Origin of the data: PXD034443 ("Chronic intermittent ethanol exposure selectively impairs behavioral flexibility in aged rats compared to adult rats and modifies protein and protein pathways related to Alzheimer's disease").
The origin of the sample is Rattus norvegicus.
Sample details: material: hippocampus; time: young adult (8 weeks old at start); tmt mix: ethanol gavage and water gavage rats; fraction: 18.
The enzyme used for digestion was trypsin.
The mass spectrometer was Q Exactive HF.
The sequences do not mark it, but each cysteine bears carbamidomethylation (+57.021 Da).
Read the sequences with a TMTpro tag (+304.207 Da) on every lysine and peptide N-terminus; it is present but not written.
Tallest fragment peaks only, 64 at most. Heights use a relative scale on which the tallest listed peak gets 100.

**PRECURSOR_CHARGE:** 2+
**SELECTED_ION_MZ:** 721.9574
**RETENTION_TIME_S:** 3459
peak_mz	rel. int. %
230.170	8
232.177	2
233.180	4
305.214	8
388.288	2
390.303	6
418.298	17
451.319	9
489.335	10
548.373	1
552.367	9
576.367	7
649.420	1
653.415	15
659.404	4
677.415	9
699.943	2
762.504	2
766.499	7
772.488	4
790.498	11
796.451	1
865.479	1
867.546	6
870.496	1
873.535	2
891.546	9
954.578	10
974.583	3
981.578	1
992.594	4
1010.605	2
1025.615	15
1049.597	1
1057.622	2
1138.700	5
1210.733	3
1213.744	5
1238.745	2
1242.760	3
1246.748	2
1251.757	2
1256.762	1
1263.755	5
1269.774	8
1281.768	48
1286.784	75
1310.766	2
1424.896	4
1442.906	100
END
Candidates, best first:
1. LASTLTTK | 99%
Chemical formula: C52[13C]14H117N11[15N]4O19
Share of listed intensity explained: 59%
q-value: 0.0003
Protein match: Cytochrome b-c1 complex subunit 2, mitochondrial (Uqcrc2, P32551)
Position in protein: 84-91
Fragment assignments: 1442.906 [parent] | 418.298 [b1] | 653.415 [y3] | 1025.615 [y7] | 790.498 [b5] | 489.335 [b2] | 954.578 [y6] | 451.319 [y1] | 677.415 [b4] | 552.367 [y2] | 891.546 [b6] | 305.214 [intact tag] | 766.499 [y4] | 576.367 [b3] | 390.303 [a1] | 867.546 [y5] | 772.488 [b5-18] | 659.404 [b4-18] | 992.594 [b7] | 974.583 [b7-18] | 873.535 [b6-18] | 762.504 [a5] | 649.420 [a4] | 548.373 [a3]